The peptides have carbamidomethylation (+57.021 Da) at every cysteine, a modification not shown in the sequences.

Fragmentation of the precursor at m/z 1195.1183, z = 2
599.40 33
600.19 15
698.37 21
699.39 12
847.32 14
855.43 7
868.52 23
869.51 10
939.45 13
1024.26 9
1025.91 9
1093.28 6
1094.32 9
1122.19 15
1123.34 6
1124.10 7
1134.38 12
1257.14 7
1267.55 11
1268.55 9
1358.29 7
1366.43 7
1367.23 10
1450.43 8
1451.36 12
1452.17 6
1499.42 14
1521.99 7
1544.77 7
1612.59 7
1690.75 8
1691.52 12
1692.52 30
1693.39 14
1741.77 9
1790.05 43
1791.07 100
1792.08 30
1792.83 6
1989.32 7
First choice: MPEELPYYVSGALAGIVPTPER
Probability correct: 90%
Chemical formula: C109H169N25O33S | Mass error: +7.7 ppm | Share of listed intensity explained: 57% | Backbone bonds with an ion: 7 of 21 | Organism: Akkermansia muciniphila | Measured neutral mass: 2388.222 Da | Residues the ladder does not order: M1-L5, Y7-V9, S10-L13, G15-I16, P18-R22
Peaks accounted for: 599.40 [y5] | 698.37 [y6 +V] | 868.52 [y8 +GI] | 939.45 [y9 +A] | 1267.55 [y13] | 847.32 [y16 2+ +YYV] | 1790.05 [y17 +P] | 1521.99 [b14] | 1791.07 [b17 +GIV] | 1094.32 [a9] | 699.39 [y6 13C] | 869.51 [y8 13C] | 1268.55 [y13 13C] | 1792.08 [b17 13C]

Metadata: Sample from Akkermansia muciniphila ATCC BAA-835. Experimental condition: strain: Muc T (ATCC BAA-835); material: cells; genotype: wild type; medium: basal medium with 0.5% purified mucin; time: 15 h. The protein sample was treated with trypsin for digestion. The peptide ions were fragmented by CID; the mass spectrometer was LTQ Orbitrap. Fragment masses are of low resolution, good to about 0.5 m/z.